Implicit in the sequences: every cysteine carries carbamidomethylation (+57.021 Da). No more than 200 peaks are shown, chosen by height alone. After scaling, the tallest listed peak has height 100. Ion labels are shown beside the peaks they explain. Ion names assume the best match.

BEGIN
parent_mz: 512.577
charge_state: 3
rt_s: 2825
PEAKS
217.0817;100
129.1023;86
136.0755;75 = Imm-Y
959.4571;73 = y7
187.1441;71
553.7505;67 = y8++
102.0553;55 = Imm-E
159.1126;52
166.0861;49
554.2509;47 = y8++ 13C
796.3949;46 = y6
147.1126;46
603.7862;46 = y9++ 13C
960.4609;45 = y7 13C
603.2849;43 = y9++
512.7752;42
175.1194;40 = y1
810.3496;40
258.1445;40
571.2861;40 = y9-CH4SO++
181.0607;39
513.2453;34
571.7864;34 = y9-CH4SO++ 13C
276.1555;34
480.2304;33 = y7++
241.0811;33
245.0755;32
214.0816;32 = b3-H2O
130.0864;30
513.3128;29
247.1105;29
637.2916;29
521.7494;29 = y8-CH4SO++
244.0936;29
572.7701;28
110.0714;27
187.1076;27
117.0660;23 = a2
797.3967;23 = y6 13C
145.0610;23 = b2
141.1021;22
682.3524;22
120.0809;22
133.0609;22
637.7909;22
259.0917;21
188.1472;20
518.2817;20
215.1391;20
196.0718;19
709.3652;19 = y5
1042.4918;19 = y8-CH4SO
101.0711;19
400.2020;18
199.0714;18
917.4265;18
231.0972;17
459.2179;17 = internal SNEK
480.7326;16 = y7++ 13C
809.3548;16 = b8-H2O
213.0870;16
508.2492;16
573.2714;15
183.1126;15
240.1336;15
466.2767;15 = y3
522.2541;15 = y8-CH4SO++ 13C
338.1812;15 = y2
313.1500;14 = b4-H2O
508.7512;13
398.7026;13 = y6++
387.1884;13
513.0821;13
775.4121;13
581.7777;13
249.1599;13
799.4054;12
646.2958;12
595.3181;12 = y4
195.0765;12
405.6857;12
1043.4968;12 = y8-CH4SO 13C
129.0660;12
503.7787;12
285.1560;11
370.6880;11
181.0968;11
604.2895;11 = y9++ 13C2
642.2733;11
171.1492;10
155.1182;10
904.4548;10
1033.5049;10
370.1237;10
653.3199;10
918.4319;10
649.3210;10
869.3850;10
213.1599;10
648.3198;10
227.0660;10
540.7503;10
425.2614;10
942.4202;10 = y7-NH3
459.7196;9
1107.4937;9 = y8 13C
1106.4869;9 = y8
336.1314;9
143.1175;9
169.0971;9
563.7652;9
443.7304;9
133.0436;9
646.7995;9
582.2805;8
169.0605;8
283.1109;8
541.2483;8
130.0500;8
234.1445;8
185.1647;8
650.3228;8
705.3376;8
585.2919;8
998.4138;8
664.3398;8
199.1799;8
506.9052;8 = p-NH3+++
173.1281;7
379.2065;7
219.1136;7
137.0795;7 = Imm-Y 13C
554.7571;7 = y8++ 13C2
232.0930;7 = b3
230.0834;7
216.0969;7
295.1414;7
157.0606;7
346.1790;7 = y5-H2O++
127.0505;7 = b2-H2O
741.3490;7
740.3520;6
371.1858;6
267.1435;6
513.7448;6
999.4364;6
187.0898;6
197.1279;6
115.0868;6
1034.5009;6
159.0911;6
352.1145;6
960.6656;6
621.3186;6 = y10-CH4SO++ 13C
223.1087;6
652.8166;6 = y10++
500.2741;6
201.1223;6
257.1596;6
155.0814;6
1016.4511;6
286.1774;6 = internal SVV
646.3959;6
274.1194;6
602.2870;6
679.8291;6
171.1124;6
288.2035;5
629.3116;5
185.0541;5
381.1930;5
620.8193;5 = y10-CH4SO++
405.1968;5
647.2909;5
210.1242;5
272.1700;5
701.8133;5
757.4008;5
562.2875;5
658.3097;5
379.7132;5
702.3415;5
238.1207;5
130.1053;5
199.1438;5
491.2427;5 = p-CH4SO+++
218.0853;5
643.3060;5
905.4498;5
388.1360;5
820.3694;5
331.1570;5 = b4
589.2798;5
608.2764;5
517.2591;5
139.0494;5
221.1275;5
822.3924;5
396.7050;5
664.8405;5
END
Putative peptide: GSSVVM[+15.9949]YSNEKYR
Probability: 99%
Mods: oxidation on M6; Elemental formula: C65H102N18O23S; Theoretical neutral mass: 1534.7086 Da; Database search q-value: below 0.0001; Source protein: Sphingosine-1-phosphate lyase 1 (Sgpl1, Q8R0X7); Location: 360-372; Protein's organism: Mus musculus

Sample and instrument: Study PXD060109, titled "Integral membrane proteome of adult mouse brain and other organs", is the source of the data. The sample originates from Mus musculus. Sample conditions: genotype: wild type; material: bladder; extract: integral membrane fraction (carbonate-extracted); time: adult. Proteins were proteolysed with trypsin.